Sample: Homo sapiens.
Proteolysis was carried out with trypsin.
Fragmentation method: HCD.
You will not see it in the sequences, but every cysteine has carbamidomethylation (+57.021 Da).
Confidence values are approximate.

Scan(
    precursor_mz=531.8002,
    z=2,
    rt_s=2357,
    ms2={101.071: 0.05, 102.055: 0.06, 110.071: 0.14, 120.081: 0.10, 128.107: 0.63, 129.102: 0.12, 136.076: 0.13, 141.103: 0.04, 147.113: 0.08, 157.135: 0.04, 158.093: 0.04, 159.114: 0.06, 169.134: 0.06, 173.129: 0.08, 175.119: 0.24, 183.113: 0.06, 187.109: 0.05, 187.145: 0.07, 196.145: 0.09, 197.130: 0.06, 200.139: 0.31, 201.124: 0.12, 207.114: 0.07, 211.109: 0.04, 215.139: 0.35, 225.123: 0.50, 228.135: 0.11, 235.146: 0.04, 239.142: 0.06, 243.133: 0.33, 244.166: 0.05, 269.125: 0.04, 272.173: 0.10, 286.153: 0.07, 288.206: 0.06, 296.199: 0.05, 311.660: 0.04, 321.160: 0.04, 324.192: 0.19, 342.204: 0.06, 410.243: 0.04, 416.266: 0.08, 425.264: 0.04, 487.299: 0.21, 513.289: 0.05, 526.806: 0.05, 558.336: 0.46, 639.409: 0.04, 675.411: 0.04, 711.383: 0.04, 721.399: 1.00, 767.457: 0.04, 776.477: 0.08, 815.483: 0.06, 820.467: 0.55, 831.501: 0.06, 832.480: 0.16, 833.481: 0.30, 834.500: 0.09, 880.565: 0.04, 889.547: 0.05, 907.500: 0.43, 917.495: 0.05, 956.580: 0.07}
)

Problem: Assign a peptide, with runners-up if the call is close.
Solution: {"(ac)-LSVYAALQR": 0.99}

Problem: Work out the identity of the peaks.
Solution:
  101.07 immonium Q
  128.11 a1+
  136.08 immonium Y
  158.09 y1-NH3+
  159.11 int SV-CO
  175.12 y1+
  187.11 int SV
  215.14 a2+
  225.12 b2-H2O+
  243.13 b2+
  286.15 y2-NH3+
  324.19 b3-H2O+
  342.20 b3+
  416.27 y3+
  487.30 y4+
  558.34 y5+
  721.40 y6+
  820.47 y7+
  907.50 y8+

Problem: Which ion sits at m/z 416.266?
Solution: m/z 416.266 is identified as y3+, representing the last 3 residues (LQR), charge 1+.

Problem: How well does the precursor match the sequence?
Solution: Referenced to the computed m/z of 531.8007, the error is -1.0 ppm.

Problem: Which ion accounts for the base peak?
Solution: You are looking at y6+ at m/z 721.399, which corresponds to the last 6 residues (YAALQR), charge 1+.